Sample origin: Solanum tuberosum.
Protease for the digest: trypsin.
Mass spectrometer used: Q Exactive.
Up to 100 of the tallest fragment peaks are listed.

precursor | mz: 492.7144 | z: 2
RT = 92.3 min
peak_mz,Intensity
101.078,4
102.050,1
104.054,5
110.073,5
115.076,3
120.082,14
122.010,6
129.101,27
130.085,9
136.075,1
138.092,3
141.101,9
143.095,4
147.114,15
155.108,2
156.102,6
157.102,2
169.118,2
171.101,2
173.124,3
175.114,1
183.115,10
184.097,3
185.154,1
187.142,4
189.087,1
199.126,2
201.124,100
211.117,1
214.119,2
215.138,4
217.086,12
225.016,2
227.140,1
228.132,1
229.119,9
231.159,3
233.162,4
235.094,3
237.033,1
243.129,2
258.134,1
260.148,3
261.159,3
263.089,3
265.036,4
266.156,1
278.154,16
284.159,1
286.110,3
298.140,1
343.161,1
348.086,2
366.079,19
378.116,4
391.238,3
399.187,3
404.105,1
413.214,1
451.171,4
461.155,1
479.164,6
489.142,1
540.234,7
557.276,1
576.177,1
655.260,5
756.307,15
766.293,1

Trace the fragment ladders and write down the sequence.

From precursor m/z 492.7144 and charge 2+, the neutral mass comes to 983.414 Da.

Take water plus a proton (19.018) as the start and read the y series from the C-terminus:
y1 147.114: +128.096 = K
y2 278.154: +131.040 = M
y3 391.238: +113.084 = L/I
y4 540.234: +148.996 = C(+45.99)
y5 655.260: +115.026 = D
y6 756.307: +101.047 = T
Going from the last y ion to the whole peptide (MH+): 228.11 = tentatively D + L/I, or E + V, order unknown

Combined: {228.11}TDC(mmts)LMK. These steps give only the mass of each gap. Read L as L or I.

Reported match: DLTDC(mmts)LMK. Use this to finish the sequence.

228.11 = DL (calculated 228.111)
Peptide mass: 983.413 Da (calculated).

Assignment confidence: secure, 99%
Peak assignments:
immonium M	104.054
y1-H2O	129.101
y1-NH3	130.085
y1	147.114
int LT-CO	187.142
a2	201.124
int LT	215.138
b2	229.119
int C(mmts)L-CO	235.094
int C(mmts)L	263.089
y2	278.154
int TDC(mmts)	366.079
int DC(mmts)L	378.116
y3	391.238
int LTDC(mmts)	479.164
y4	540.234
b5-H2O	576.177
y5	655.260
y6	756.307